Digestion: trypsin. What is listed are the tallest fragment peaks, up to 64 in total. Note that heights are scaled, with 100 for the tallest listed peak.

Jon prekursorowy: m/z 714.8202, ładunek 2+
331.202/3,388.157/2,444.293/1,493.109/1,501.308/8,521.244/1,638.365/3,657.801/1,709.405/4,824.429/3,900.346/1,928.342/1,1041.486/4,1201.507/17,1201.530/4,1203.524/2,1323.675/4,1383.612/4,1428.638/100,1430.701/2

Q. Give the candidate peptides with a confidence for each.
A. [+57.0215]-GIC[+57.0215]GC[+57.0215]DAHGIVGR (85%)

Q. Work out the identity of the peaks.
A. 331.202 y3, 388.157 b3, 444.293 y4, 501.308 y5, 521.244 y10²⁺, 638.365 y6, 657.801 y12²⁺, 709.405 y7, 824.429 y8, 928.342 b8, 1041.486 y10, 1201.530 y11, 1428.638 precursor

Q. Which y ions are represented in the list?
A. y3, y4, y5, y6, y7, y8, y10, y11 and y12.

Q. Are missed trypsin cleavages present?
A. It has none.

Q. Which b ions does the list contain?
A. b3 and b8.